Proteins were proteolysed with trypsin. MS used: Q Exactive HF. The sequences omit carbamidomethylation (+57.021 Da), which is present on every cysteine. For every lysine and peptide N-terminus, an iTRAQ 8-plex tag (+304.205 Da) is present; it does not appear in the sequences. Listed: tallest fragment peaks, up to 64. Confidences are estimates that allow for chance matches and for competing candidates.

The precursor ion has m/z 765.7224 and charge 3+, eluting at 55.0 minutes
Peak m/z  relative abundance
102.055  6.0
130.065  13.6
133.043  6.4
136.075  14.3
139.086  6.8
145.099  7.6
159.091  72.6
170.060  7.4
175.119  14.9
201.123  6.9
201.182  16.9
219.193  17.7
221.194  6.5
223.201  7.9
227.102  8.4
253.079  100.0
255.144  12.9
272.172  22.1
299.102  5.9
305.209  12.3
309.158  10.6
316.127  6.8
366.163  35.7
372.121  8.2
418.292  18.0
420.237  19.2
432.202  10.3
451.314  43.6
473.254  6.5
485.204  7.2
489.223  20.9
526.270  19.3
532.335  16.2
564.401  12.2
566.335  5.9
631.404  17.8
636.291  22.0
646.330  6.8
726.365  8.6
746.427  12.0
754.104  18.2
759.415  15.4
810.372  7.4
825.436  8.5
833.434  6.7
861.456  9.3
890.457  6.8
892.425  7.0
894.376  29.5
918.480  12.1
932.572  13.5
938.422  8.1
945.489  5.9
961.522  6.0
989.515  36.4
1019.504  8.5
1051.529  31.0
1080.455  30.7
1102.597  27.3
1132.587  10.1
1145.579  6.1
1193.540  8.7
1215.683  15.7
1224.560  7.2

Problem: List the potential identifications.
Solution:
- DPELWAEVLQETNQYR 0.95

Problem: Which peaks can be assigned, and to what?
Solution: 175.12 -> y1, 810.37 -> y6, 938.42 -> y7, 1051.53 -> y8, 526.27 -> y8 2+, 420.24 -> b1, 646.33 -> b3, 759.42 -> b4, 945.49 -> b5, 1145.58 -> b7, 1132.59 -> y9-H2O, 102.06 -> imm E, 136.08 -> imm Y, 159.09 -> imm W, 305.21 -> tag ion
Looks chimeric with: LNVNDGALLWEEFGCPR, charge 3, m/z 765.39; its peaks: 272.17 -> y2, 432.20 -> y3, 489.22 -> y4, 532.34 -> b2, 631.40 -> b3, 636.29 -> y5, 894.38 -> y7, 1080.46 -> y8, 1193.54 -> y9